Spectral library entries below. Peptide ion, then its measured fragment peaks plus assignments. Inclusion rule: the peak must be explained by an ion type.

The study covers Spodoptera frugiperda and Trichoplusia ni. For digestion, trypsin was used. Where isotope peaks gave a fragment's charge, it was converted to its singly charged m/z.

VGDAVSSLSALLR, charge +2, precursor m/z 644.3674
mz: 129.102, height: 0.24, label: a_2
mz: 141.065, height: 0.01, label: internal SA-18
mz: 143.118, height: 0.11, label: internal AV-28
mz: 157.097, height: 0.10, label: b_2
mz: 157.133, height: 0.05, label: internal AL-28
mz: 158.093, height: 0.04, label: y_1-17
mz: 159.076, height: 0.05, label: internal SA
mz: 159.113, height: 0.03, label: internal VS-28
mz: 169.097, height: 0.08, label: internal VS-18
mz: 171.113, height: 0.11, label: internal AV
mz: 173.129, height: 0.04, label: internal SL-28
mz: 175.119, height: 0.25, label: y_1
mz: 183.113, height: 0.04, label: internal SL-18
mz: 185.129, height: 0.05, label: internal AL
mz: 187.071, height: 0.05, label: internal DA
mz: 187.108, height: 0.05, label: internal VS
mz: 199.180, height: 0.15, label: internal LL-28
mz: 201.123, height: 0.10, label: internal SL
mz: 227.176, height: 0.08, label: internal LL
mz: 244.093, height: 0.16, label: internal GDA
mz: 272.124, height: 0.39, label: b_3
mz: 286.140, height: 0.05, label: internal DAV
mz: 288.204, height: 0.08, label: y_2
mz: 315.166, height: 0.22, label: a_4
mz: 343.161, height: 0.30, label: b_4
mz: 401.287, height: 0.03, label: y_3
mz: 414.238, height: 0.05, label: a_5
mz: 442.227, height: 0.01, label: b_5
mz: 472.324, height: 0.04, label: y_4
mz: 559.359, height: 0.13, label: y_5
mz: 672.439, height: 0.11, label: y_6
mz: 759.471, height: 0.20, label: y_7
mz: 828.496, height: 0.04, label: y_8-18
mz: 846.504, height: 1.00, label: y_8
mz: 945.574, height: 0.26, label: y_9
mz: 1016.610, height: 0.09, label: y_10
mz: 1131.631, height: 0.05, label: y_11
mz: 1188.663, height: 0.13, label: y_12
Estimated confidence: 99%

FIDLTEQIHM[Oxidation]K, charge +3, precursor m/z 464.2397
mz: 110.071, height: 0.17, label: immonium H
mz: 120.081, height: 1.00, label: immonium F
mz: 129.102, height: 0.34, label: y_1-18
mz: 130.086, height: 0.14, label: y_1-17
mz: 147.113, height: 0.20, label: y_1
mz: 230.148, height: 0.02, label: y_2-64
mz: 233.164, height: 0.29, label: a_2
mz: 261.157, height: 0.05, label: b_2
mz: 294.148, height: 0.07, label: y_2
mz: 312.154, height: 0.03, label: internal DLT-18
mz: 330.166, height: 0.02, label: internal DLT
mz: 359.154, height: 0.02, label: internal TEQ
mz: 367.207, height: 0.06, label: y_3-64
mz: 376.186, height: 0.02, label: b_3
mz: 431.205, height: 0.08, label: y_3
mz: 544.294, height: 0.03, label: y_4
mz: 655.325, height: 0.02, label: y_5-17
mz: 737.395, height: 0.05, label: y_6-64
mz: 801.392, height: 0.02, label: y_6
mz: 838.438, height: 0.09, label: y_7-64
mz: 902.435, height: 0.07, label: y_7
Estimated confidence: 99%

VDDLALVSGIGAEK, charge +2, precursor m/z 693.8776
mz: 129.066, height: 0.06, label: internal GA
mz: 129.102, height: 0.29, label: y_1-18
mz: 130.086, height: 0.13, label: y_1-17
mz: 143.118, height: 0.10, label: internal GI-28
mz: 147.113, height: 0.23, label: y_1
mz: 157.134, height: 0.10, label: internal LA-28
mz: 171.113, height: 0.09, label: internal GI
mz: 173.092, height: 0.04, label: internal AE-28
mz: 185.129, height: 0.19, label: internal LA
mz: 185.165, height: 0.08, label: internal LV-28
mz: 187.108, height: 0.15, label: a_2
mz: 201.087, height: 0.03, label: internal AE
mz: 201.123, height: 0.25, label: internal DL-28
mz: 213.160, height: 0.07, label: internal LV
mz: 215.103, height: 0.23, label: b_2
mz: 226.119, height: 0.05, label: internal VSG-18
mz: 228.134, height: 0.05, label: internal GIG
mz: 229.118, height: 0.18, label: internal DL
mz: 231.061, height: 0.05, label: internal DD
mz: 240.098, height: 0.05, label: internal GAE-18
mz: 242.149, height: 0.04, label: internal IGA
mz: 244.131, height: 0.06, label: internal VSG
mz: 258.108, height: 0.07, label: internal GAE
mz: 258.145, height: 0.20, label: y_2-18
mz: 276.155, height: 0.15, label: y_2
mz: 284.197, height: 0.06, label: internal ALV
mz: 298.211, height: 0.05, label: internal LAL
mz: 300.155, height: 0.23, label: internal DLA
mz: 315.166, height: 0.04, label: internal SGIG
mz: 330.129, height: 1.00, label: b_3
mz: 344.145, height: 0.37, label: internal DDL
mz: 347.193, height: 0.13, label: y_3
mz: 386.203, height: 0.06, label: y_4-18
mz: 404.214, height: 0.53, label: y_4
mz: 413.241, height: 0.05, label: internal DLAL
mz: 443.216, height: 0.07, label: b_4
mz: 486.254, height: 0.08, label: a_5
mz: 496.237, height: 0.04, label: b_5-18
mz: 500.273, height: 0.03, label: y_5-17
mz: 514.248, height: 0.18, label: b_5
mz: 517.299, height: 0.12, label: y_5
mz: 574.320, height: 0.33, label: y_6
mz: 627.336, height: 0.08, label: b_6
mz: 643.342, height: 0.04, label: y_7-18
mz: 661.351, height: 0.74, label: y_7
mz: 742.407, height: 0.04, label: y_8-18
mz: 760.419, height: 0.55, label: y_8
mz: 873.504, height: 0.51, label: y_9
mz: 926.529, height: 0.03, label: y_10-18
mz: 944.541, height: 0.44, label: y_10
mz: 1057.621, height: 0.06, label: y_11
mz: 1172.654, height: 0.05, label: y_12
mz: 1287.679, height: 0.04, label: y_13
Estimated confidence: 99%

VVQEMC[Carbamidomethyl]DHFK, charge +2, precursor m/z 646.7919
mz: 110.072, height: 0.64, label: immonium H
mz: 120.081, height: 0.12, label: immonium F
mz: 129.102, height: 0.37, label: y_1-18
mz: 130.087, height: 0.14, label: y_1-17
mz: 133.043, height: 0.21, label: immonium C(cam)
mz: 147.113, height: 0.24, label: y_1
mz: 171.149, height: 1.00, label: a_2
mz: 199.144, height: 0.25, label: b_2
mz: 228.134, height: 0.12, label: internal VQ
mz: 230.113, height: 0.06, label: internal QE-28
mz: 240.098, height: 0.06, label: internal QE-18
mz: 257.140, height: 0.08, label: internal HF-28
mz: 258.108, height: 0.10, label: internal QE
mz: 285.135, height: 0.15, label: internal HF
mz: 294.182, height: 0.22, label: y_2
mz: 327.202, height: 0.08, label: b_3
mz: 389.148, height: 0.05, label: internal QEM
mz: 413.125, height: 0.05, label: internal C[Carbamidomethyl]DH
mz: 431.240, height: 0.29, label: y_3
mz: 538.718, height: 0.13, label: y_8-18^2
mz: 544.166, height: 0.04, label: internal MC[Carbamidomethyl]DH
mz: 546.267, height: 0.10, label: y_4
mz: 706.298, height: 0.20, label: y_5
mz: 837.338, height: 0.31, label: y_6
mz: 966.377, height: 0.28, label: y_7
mz: 1076.433, height: 0.07, label: y_8-18
mz: 1077.417, height: 0.61, label: y_8-17
mz: 1094.438, height: 0.11, label: y_8
Estimated confidence: 99%

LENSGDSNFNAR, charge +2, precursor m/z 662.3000
mz: 112.087, height: 0.02, label: immonium R-17
mz: 120.081, height: 0.08, label: immonium F
mz: 145.060, height: 0.04, label: internal SG
mz: 158.092, height: 0.06, label: y_1-17
mz: 174.087, height: 0.15, label: internal NS-28
mz: 175.119, height: 0.34, label: y_1
mz: 184.072, height: 0.04, label: internal NS-18
mz: 186.087, height: 0.03, label: internal NA
mz: 202.082, height: 0.23, label: internal NS
mz: 215.139, height: 1.00, label: a_2
mz: 226.082, height: 0.14, label: internal EN-18
mz: 229.132, height: 0.02, label: y_2-17
mz: 242.077, height: 0.05, label: internal SGD-18
mz: 243.134, height: 0.62, label: b_2
mz: 244.093, height: 0.07, label: internal EN
mz: 246.156, height: 0.15, label: y_2
mz: 260.088, height: 0.06, label: internal SGD
mz: 343.172, height: 0.09, label: y_3-17
mz: 357.177, height: 0.08, label: b_3
mz: 360.199, height: 0.22, label: y_3
mz: 374.129, height: 0.04, label: internal NSGD
mz: 490.241, height: 0.04, label: y_4-17
mz: 507.268, height: 0.28, label: y_4
mz: 604.281, height: 0.05, label: y_5-17
mz: 621.311, height: 0.20, label: y_5
mz: 690.336, height: 0.02, label: y_6-18
mz: 691.319, height: 0.06, label: y_6-17
mz: 708.342, height: 0.92, label: y_6
mz: 805.365, height: 0.02, label: y_7-18
mz: 806.350, height: 0.04, label: y_7-17
mz: 823.368, height: 0.31, label: y_7
mz: 862.379, height: 0.03, label: y_8-18
mz: 880.390, height: 0.72, label: y_8
mz: 949.410, height: 0.07, label: y_9-18
mz: 950.401, height: 0.05, label: y_9-17
mz: 967.421, height: 0.59, label: y_9
mz: 1063.453, height: 0.04, label: y_10-18
mz: 1064.439, height: 0.27, label: y_10-17
mz: 1081.465, height: 0.82, label: y_10
mz: 1192.501, height: 0.04, label: y_11-18
mz: 1193.487, height: 0.14, label: y_11-17
mz: 1210.505, height: 0.12, label: y_11
Estimated confidence: 99%

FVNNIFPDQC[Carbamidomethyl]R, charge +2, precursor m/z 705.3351
mz: 120.081, height: 0.96, label: immonium F
mz: 158.092, height: 0.06, label: y_1-17
mz: 175.119, height: 0.32, label: y_1
mz: 186.123, height: 0.19, label: internal VN-28
mz: 200.139, height: 0.05, label: internal NI-28
mz: 201.098, height: 0.08, label: internal NN-28
mz: 214.119, height: 0.09, label: internal VN
mz: 219.149, height: 0.55, label: a_2
mz: 228.134, height: 0.07, label: internal NI
mz: 229.093, height: 0.37, label: internal NN
mz: 245.128, height: 0.06, label: internal FP
mz: 247.144, height: 0.21, label: b_2
mz: 328.161, height: 0.05, label: internal VNN
mz: 335.149, height: 0.07, label: y_2
mz: 341.146, height: 0.07, label: internal PDQ
mz: 342.177, height: 0.20, label: internal NNI
mz: 361.187, height: 0.12, label: b_3
mz: 446.179, height: 0.05, label: y_3-17
mz: 458.203, height: 0.12, label: b_4-17
mz: 463.207, height: 0.54, label: y_3
mz: 475.228, height: 0.11, label: b_4
mz: 578.232, height: 0.06, label: y_4
mz: 588.313, height: 0.07, label: b_5
mz: 658.258, height: 0.12, label: y_5-17
mz: 675.285, height: 0.91, label: y_5
mz: 805.329, height: 0.09, label: y_6-17
mz: 822.354, height: 1.00, label: y_6
mz: 935.439, height: 0.21, label: y_7
mz: 1049.482, height: 0.17, label: y_8
mz: 1146.491, height: 0.09, label: y_9-17
mz: 1163.524, height: 0.23, label: y_9
Estimated confidence: 99%